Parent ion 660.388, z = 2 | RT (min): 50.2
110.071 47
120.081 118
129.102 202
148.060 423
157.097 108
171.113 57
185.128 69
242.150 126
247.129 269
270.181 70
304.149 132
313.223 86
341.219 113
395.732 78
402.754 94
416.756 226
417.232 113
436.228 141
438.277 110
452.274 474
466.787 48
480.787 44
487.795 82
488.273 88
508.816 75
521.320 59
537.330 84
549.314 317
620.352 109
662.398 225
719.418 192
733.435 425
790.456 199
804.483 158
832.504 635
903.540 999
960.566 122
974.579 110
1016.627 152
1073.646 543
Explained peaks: {"imm(H)": 110.071, "internal-GV-CO": 129.102, "y1": 148.060, "internal-GV": 157.097, "internal-AV": 171.113, "b2": 185.128, "internal-AVA": 242.150, "y2": 247.129, "internal-LGV": 270.181, "y3": 304.149, "internal-NII": 341.219, "b8²⁺": 416.756, "y4": 417.232, "b4": 436.228, "b9²⁺": 452.274, "y5": 488.273, "b10²⁺": 508.816, "a5": 521.320, "b11²⁺": 537.330, "b5": 549.314, "b6": 662.398, "b7": 733.435, "b8": 832.504, "b9": 903.540, "b10": 1016.627, "b11": 1073.646}
Sequence: IAHNIIAVALGVE
Confidence: very high
Other candidates: n/a
Modifications: none | Monoisotopic mass: 1318.7609 Da | Intensity explained: 80% | Bond coverage: 10 of 12

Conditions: Sample details: run type: standard; material: synthetic tryptic peptide pool. Measured on Orbitrap Fusion ETD (HCD). Material: synthetic peptides.